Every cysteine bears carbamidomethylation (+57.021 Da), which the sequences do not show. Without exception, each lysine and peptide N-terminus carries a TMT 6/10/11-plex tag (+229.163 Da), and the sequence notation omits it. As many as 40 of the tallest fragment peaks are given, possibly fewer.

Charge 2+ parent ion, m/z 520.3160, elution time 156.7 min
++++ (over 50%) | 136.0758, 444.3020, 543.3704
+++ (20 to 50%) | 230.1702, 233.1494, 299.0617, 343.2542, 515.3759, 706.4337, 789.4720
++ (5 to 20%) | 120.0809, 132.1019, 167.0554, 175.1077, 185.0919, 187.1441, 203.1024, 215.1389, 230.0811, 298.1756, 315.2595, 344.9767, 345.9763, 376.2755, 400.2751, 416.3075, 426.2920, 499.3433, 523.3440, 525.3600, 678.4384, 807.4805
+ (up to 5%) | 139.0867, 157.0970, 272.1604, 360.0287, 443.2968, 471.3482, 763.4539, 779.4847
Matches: {"LTVYTTL": "99%"}
Modifications: only the fixed ones
Elemental formula: C46[13C]4H83N8[15N]O14
Theoretical neutral mass: 1038.6164 Da
Backbone bonds with an ion: 6 of 6
From protein: Acid ceramidase (ASAH1, Q13510)
Protein positions: 367-373
Precursor neutral mass: 1038.617 Da
Identified fragments: 132.1019 y1+, 136.0758 Imm-Y, 175.1077 int TT-CO, 185.0919 int TT-H2O, 203.1024 int TT, 215.1389 y2-H2O+, 230.1702 tag ion, 233.1494 y2+, 315.2595 a1+, 343.2542 b1+, 416.3075 a2+, 426.2920 b2-H2O+, 444.3020 b2+, 515.3759 a3+, 525.3600 b3-H2O+, 543.3704 b3+, 678.4384 a4+, 706.4337 b4+, 779.4847 a5+, 789.4720 b5-H2O+, 807.4805 b5+

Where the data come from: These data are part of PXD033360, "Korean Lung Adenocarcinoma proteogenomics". The sample was obtained from Homo sapiens. The sample: material: lung tissue; clinical group: never-smoker lung adenocarcinoma without EGFR or ALK alteration; extract: tryptic peptides, high-pH reversed-phase fraction, global proteome; fraction: 12. The peptides result from digestion with trypsin. MS instrument: Q Exactive | fragmentation: HCD.